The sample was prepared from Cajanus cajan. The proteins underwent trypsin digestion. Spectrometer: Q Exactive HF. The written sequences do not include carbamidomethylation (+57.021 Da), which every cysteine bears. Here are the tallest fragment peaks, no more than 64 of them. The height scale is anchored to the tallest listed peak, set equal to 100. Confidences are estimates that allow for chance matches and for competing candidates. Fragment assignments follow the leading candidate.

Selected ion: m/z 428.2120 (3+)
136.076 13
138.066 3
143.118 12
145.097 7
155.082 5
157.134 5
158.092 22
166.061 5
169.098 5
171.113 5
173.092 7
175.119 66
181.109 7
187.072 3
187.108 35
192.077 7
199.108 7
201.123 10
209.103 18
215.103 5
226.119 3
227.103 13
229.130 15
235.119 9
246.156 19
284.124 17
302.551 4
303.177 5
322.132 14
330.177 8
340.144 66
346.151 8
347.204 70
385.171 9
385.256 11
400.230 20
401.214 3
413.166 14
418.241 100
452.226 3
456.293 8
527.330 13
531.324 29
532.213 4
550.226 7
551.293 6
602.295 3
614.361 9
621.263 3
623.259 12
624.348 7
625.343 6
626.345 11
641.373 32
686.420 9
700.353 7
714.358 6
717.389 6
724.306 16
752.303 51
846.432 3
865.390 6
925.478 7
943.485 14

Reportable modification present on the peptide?
No modification to report.

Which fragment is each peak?
y_1 = 175.119, y_2 = 246.156, y_3 = 347.204, y_4 = 418.241, y_5 = 531.324, y_7 = 717.389, y_8 = 846.432, y_9 = 943.485, b_3 = 340.144, b_6 = 623.259, b_7 = 752.303, b_8 = 865.390, y_1-NH3 = 158.092, y_2-NH3 = 229.130, y_3-NH3 = 330.177, y_4-H2O = 400.230, y_4-NH3 = 401.214, y_9-H2O = 925.478, b_3-H2O = 322.132, a_7 = 724.306, internal AT-CO = 145.097, internal AT-H2O = 155.082, internal AT = 173.092, internal AH-CO = 181.109, internal EG = 187.072, internal PE-CO = 199.108, internal AH = 209.103, internal PE = 227.103, internal HP = 235.119, internal PEG = 284.124, internal PEGE = 413.166

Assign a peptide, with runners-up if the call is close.
MAHPEGELATAR, probability 99%

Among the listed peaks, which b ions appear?
b3, b6, b7 and b8.